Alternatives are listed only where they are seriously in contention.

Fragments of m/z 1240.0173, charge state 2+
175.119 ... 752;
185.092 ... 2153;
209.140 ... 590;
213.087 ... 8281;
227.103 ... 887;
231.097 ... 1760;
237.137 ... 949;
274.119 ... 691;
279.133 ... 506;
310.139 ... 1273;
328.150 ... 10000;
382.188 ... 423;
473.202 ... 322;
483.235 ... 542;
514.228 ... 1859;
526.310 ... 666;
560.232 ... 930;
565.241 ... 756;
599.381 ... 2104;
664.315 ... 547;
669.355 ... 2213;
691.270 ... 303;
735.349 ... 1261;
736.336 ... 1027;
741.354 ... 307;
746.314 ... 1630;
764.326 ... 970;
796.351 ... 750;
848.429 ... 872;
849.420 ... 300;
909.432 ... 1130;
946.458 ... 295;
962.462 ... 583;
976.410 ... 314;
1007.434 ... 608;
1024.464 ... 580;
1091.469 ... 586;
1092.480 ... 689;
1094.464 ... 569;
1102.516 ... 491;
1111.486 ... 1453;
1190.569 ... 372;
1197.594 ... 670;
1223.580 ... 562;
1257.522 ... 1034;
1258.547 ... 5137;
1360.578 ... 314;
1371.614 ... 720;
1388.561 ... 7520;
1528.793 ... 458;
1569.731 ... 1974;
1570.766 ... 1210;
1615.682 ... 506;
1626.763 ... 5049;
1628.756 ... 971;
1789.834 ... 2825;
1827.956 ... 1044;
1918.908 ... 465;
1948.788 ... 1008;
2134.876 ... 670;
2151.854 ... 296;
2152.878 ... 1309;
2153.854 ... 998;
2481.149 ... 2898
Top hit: HVYTPDYMSYMPETYSWPN[Deamidated]P
ID confidence: probable
Competing matches: n/a
Modifications: deamidation on N19
Cleavages seen: 9 of 19
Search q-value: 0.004
Order not fixed by the main ion series: H1-V2, Y3-M8, P12-T14, Y15-S16, N19-P20
Assigned peaks:
231.097: y2
328.150: y3
514.228: y4
764.326: y6
1091.469: y9
237.137: b2
1007.434: b8
1094.464: b9
1257.522: b10
1388.561: b11
213.087: y2-18
310.139: y3-18
746.314: y6-18
976.410: y8-18
382.188: b3-18
483.235: b4-18
209.140: a2
1360.578: a11
1092.480: y9 iso1

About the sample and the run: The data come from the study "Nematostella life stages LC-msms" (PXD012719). Organism of origin: Nematostella vectensis. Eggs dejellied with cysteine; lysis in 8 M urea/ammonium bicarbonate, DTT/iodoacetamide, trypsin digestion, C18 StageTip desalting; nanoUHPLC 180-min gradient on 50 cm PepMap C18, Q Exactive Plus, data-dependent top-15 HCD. Digestion protease: trypsin. Where isotope peaks gave a fragment's charge, it was converted to its singly charged m/z.